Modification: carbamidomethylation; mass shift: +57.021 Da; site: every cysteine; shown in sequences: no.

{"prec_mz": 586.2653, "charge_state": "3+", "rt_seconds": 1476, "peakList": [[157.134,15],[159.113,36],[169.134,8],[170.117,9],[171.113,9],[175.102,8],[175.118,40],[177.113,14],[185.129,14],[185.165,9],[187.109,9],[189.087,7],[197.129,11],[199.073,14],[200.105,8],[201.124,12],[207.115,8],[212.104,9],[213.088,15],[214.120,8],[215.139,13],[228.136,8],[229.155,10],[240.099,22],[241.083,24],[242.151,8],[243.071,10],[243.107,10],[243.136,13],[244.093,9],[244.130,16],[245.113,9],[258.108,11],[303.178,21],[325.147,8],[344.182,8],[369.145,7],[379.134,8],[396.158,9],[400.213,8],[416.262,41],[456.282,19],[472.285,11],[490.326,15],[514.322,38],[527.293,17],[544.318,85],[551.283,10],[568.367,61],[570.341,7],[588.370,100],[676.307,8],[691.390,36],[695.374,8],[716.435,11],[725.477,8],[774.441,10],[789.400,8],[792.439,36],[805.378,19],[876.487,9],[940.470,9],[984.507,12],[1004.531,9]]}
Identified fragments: 175.12 y1 +R, 303.18 y2 +Q, 416.26 y3 +I, 544.32 y4 +Q, 691.39 y5 +F, 792.44 y6 +T, 527.29 y4-17, 241.08 b2-18, 369.15 b3-18, 396.16 internal M(+15.99)TF
Peptide call: (+42.01)-SEQNSTEM(+15.99)TFQIQR (prob. 90%)
Modifications: acetylation on the N-terminus and oxidation on M8 | Molecular formula: C71H113N21O29S | Calculated monoisotopic mass: 1755.7734 Da | Bonds covered: 6 of 13 | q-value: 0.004 | Order not fixed by the main ion series: S1-M8

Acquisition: The peptides come from proteins digested with trypsin. These are HCD spectra acquired on Orbitrap Exploris 240.